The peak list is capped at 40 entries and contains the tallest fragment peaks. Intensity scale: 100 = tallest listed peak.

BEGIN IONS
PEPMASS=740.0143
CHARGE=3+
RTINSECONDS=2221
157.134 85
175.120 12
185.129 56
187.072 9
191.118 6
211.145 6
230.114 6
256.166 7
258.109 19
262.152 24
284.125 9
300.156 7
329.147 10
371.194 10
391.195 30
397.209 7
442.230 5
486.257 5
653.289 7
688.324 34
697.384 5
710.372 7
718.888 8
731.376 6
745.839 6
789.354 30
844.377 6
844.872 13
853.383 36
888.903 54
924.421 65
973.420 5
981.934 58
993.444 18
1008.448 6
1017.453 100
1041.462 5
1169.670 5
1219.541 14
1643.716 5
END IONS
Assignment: ALADAAQSDRPEGPWFDESR
Probability: 0.99
Modifications: none
Monoisotopic mass: 2217.0087 Da
Error: +5.6 ppm
Explained intensity: 91%
Backbone bonds with an ion: 14 of 19
Source protein: 5-methyltetrahydropteroyltriglutamate--homocysteine methyltransferase (metE, A0A0S4KPR4)
Protein positions: 366-385
Measured neutral mass: 2217.021 Da
Stretches of unproven order: A1-L2, P11-E12, G13-W15, F16-D17
Peaks accounted for:
175.120  y1
262.152  y2
391.195  y3
653.289  y5
993.444  y8
1219.541  y10
688.324  y11++
745.839  y12++
789.354  y13++
853.383  y14++
888.903  y15++
924.421  y16++
981.934  y17++
1017.453  y18++
185.129  b2
256.166  b3
371.194  b4
442.230  b5
844.377  y14-H2O++
844.872  y14-NH3++
973.420  y17-NH3++
1008.448  y18-H2O++
157.134  a2
187.072  int AD
258.109  int ADA
284.125  int PEG
300.156  int LAD
329.147  int ADAA

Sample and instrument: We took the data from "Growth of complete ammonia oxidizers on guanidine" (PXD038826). Derived from Candidatus Nitrospira inopinata. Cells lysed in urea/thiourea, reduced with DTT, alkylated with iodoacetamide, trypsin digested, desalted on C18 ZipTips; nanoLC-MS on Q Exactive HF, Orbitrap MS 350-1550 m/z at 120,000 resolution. Proteins were digested with trypsin. Run on Q Exactive HF, fragmented with HCD.